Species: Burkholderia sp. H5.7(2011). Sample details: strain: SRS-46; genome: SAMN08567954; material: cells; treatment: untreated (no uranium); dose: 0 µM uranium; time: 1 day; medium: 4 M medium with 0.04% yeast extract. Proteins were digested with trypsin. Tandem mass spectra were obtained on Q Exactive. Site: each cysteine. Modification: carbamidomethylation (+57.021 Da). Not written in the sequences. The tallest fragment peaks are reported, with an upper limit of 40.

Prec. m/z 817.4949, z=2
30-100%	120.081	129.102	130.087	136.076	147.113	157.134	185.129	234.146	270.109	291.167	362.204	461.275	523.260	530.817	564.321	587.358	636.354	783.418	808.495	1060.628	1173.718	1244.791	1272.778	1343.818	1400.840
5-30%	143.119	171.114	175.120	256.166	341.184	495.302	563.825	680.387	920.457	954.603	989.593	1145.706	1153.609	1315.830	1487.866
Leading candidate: ALGNPARPLVAIVAGSK (0.99)
PTMs: none | Molecular formula: C73H128N22O20 | Precursor mass error: +4.7 ppm | Explained intensity: 71% | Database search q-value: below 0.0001 | Measured neutral mass: 1632.975 Da | Stretches of unproven order: A1-L2, G3-R7, P8-V10
Peak labels:
129.102  y1-18
130.087  y1-17
143.119  internal LG-28
147.113  y1
157.134  a2
171.114  internal LG
185.129  b2
234.146  y2
291.167  y3
362.204  y4
461.275  y5
495.302  b10^2
530.817  b11^2
587.358  b12^2
680.387  b7
808.495  precursor-18^2
954.603  y10
989.593  b10
1060.628  b11
1173.718  b12
1244.791  a13
1272.778  b13
1315.830  a14
1343.818  b14
1400.840  b15
1487.866  b16